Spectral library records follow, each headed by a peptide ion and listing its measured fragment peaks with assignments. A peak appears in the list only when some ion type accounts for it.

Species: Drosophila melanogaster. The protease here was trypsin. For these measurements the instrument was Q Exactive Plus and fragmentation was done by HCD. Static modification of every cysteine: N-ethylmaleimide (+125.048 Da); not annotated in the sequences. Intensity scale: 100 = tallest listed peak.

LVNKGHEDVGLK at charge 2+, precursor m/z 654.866
129.103 42 y1-H2O
130.086 15 y1-NH3
147.113 34 y1
185.165 46 a2
213.160 31 b2
243.145 37 int(NK)
260.197 8 y2
317.218 14 y3
327.202 18 b3
416.287 56 y4
491.770 10 y9++
516.267 10 b10-H2O++
525.273 13 b10++
540.279 16 y10-NH3++
548.791 100 y10++
581.815 13 b11++
598.326 26 y11++
645.862 12 precursor-H2O++
646.357 20 precursor-NH3++
660.356 10 y6
797.416 19 y7
854.437 67 y8
893.447 29 b8
982.533 10 y9
992.512 6 b9
1049.539 11 b10
1096.571 25 y10
1162.625 14 b11
How sure: 0.99

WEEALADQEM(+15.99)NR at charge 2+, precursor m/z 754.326
159.092 67 W immonium
175.119 32 y1
288.134 23 a2
316.129 59 b2
445.171 28 b3
516.208 22 b4
629.296 18 b5
693.299 36 y5
808.324 63 y6
815.366 34 y7-CH4SO
879.362 100 y7
928.449 24 y8-CH4SO
992.446 69 y8
1063.487 43 y9
1128.528 26 y10-CH4SO
1192.526 42 y10
1321.566 21 y11
How sure: 0.99

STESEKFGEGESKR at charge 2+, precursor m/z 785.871
175.119 58 y1
189.088 17 b2
300.119 27 b3-H2O
516.193 21 b5-H2O
519.272 21 y9++
576.310 33 y5
627.310 38 y11++
691.828 16 y12++
762.374 64 y7
776.863 78 precursor-H2O++
809.369 23 b7
909.440 100 y8
1037.537 35 y9
1166.579 17 y10
1396.619 29 b13
How sure: 0.99

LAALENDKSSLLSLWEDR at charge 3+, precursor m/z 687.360
157.134 50 a2
159.092 19 W immonium
173.129 27 int(SL-CO)
175.119 39 y1
185.129 57 b2
201.124 18 int(SL)
215.139 72 int(LE-CO)
243.134 100 int(LE)
256.166 31 b3
290.146 15 y2
419.190 26 y3
605.268 77 y4
718.353 32 y5
805.384 89 y6
846.414 18 y14++
902.960 18 y15++
918.464 28 y7
938.477 43 y16++
973.994 24 y17++
1142.608 18 b11
1205.618 25 y10
How sure: 0.99

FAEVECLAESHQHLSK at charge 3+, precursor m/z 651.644
147.113 18 y1
183.113 32 int(LS-H2O)
191.118 100 a2
201.087 13 int(AE)
201.123 22 int(LS)
219.113 98 b2
234.145 30 y2
347.229 19 y3
348.156 42 b3
484.288 17 y4
575.306 12 y10++
612.348 14 y5
689.333 51 y11++
744.849 17 y12-H2O++
753.854 57 y12++
803.387 64 y13++
836.437 24 y7
858.905 46 y14-H2O++
867.909 94 y14++
903.428 43 y15++
965.480 25 y8
1036.518 45 y9
1149.600 13 y10
1377.661 16 y11
How sure: 0.99